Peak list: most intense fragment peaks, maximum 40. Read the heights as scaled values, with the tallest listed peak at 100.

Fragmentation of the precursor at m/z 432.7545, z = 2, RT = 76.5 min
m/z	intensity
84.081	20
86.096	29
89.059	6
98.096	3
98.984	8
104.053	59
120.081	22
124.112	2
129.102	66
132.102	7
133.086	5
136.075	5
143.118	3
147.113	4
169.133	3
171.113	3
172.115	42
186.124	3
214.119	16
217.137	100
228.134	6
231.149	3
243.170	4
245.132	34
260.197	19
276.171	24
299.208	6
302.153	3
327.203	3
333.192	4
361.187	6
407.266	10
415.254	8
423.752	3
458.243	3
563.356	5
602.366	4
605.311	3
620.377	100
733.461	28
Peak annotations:
  217.137 a2
  620.377 y6
  104.053 Imm-M
  245.132 b2
  86.096 Imm-L/I
  733.461 y7
  276.171 internal FK
  120.081 Imm-F
  84.081 Imm-K-NH3
  260.197 y2
  214.119 internal GGV
  407.266 y3
  132.102 y1
  228.134 internal LGG
  361.187 internal GGVF
  563.356 y5
  243.170 y2-NH3
  327.203 internal LGGV
  171.113 internal LG
  302.153 b3
  605.311 b6
  458.243 b5
  143.118 internal LG-CO
  423.752 prec-H2O++
Best hit: MLGGVFKI
Reliability: confident
Alternatives: n/a
Modified residues: none
Elemental formula: C41H69N9O9S
Calculated mass: 863.4939 Da
Mass error: +0.6 ppm
Backbone bonds with an ion: 6 of 7
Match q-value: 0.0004
Protein match: YTH domain-containing protein 1 (YTHDC1, Q96MU7)
Precursor neutral mass: 863.494 Da
Residues the ladder does not order: G4-V5

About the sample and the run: Source organism: Homo sapiens. The sample: run type: fraction series; strain: SK-N-MC expressing HLA-A*02:01; material: cells; health: Ewing sarcoma; treatment: interferon gamma; dose: 100 IU/mL; time: 24 h; extract: HLA class I peptides (bb7.2 immunoprecipitation); fraction: 10. Protease: none. Fragmentation by HCD; spectra measured on Orbitrap Fusion.